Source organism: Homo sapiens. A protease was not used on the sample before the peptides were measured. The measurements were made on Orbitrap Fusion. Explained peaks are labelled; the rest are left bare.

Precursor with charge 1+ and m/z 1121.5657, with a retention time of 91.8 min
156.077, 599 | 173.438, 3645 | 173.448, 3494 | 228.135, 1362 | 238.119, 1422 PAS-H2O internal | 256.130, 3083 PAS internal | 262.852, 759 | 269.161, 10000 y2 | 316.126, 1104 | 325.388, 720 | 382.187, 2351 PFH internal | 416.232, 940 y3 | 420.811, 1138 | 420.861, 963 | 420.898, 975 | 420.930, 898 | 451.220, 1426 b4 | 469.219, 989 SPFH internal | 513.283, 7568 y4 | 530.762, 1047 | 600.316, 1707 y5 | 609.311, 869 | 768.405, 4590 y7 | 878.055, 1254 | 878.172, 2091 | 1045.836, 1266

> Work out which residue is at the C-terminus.
Leucine or isoleucine, symbol L/I.

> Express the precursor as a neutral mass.
(m/z − 1.00728) × 1 = 1120.558 Da.

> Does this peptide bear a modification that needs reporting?
Yes - cyclisation to pyroglutamate on the N-terminus.

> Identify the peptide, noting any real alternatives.
* [-17.0265]-QEIPASPFHI	99%

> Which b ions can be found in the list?
b4.